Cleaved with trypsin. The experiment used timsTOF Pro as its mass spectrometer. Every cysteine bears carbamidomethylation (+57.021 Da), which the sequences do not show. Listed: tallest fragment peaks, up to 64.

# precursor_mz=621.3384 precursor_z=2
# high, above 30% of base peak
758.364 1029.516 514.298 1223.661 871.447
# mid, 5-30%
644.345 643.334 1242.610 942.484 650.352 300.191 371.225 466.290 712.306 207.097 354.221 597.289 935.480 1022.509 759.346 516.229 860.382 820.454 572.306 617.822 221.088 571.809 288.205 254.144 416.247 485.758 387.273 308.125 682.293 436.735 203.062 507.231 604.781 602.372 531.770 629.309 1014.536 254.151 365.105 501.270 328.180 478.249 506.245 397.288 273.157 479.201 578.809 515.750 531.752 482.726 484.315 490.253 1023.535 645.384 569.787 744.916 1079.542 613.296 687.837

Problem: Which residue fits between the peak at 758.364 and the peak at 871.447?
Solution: The two peaks differ by 113.083; this matches leucine or isoleucine (L/I), residue mass 113.084.

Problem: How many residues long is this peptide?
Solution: 11 residues long.

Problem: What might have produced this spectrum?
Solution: VLSAIDEPELR (confident)

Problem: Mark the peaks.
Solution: 758.364 y6; 1029.516 y9; 514.298 y4; 871.447 y7; 643.334 y5; 942.484 y8; 300.191 b3; 371.225 b4; 572.306 y10^2+ iso1; 571.809 y10^2+; 288.205 y2; 484.315 b5

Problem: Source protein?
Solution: Protein SRL2 (SRL2, Q12020), residues 331 to 341.

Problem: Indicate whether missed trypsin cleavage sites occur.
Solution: None.